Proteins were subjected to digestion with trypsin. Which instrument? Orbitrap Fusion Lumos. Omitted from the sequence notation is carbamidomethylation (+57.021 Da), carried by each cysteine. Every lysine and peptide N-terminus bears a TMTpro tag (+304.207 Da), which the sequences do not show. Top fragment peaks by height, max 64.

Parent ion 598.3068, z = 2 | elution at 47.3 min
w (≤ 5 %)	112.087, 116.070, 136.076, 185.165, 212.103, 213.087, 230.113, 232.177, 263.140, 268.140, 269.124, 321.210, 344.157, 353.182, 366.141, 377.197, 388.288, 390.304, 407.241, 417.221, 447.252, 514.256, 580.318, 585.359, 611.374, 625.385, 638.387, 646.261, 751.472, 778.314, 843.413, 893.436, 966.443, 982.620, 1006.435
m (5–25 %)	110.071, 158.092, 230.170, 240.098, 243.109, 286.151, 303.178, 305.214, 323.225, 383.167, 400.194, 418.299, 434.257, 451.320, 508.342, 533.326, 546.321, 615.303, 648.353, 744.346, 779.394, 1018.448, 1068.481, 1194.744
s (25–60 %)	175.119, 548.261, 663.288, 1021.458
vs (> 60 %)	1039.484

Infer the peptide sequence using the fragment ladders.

Precursor m/z 598.3068, charge 2+, neutral mass 1194.599 Da.

y series (read from the C-terminus; start 19.018, water plus a proton):
y1 175.119: +156.101 = R
y2 303.178: +128.059 = Q
y3 417.221: +114.043 = N
y4 548.261: +131.040 = M
y5 663.288: +115.027 = D
y6 778.314: +115.026 = D
End of the y ladder to MH+: 417.29 = L/I with the terminal +304.21

b series (read from the N-terminus; start 1.007, a proton):
b1 418.299: +417.292 = L/I with the terminal +304.21
b2 533.326: +115.027 = D
b3 648.353: +115.027 = D
b4 779.394: +131.041 = M
b5 893.436: +114.042 = N
MH+ less water exceeds the last b ion by 284.16, corresponding to perhaps Q + R (order unknown)

Record: peptide LDDMNQR, matched; mass 1194.599 Da, calculated. The ladders do not distinguish L from I.

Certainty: very strong
Peak labels: immonium R-NH3 = 112.087, y1-NH3+ = 158.092, y1+ = 175.119, y2-NH3+ = 286.151, y2+ = 303.178, intact tag = 305.214, a1+ = 390.304, y3-NH3+ = 400.194, y3+ = 417.221, b1+ = 418.299, b2+ = 533.326, y4+ = 548.261, y5-NH3+ = 646.261, b3+ = 648.353, y5+ = 663.288, y6+ = 778.314, b4+ = 779.394, b5+ = 893.436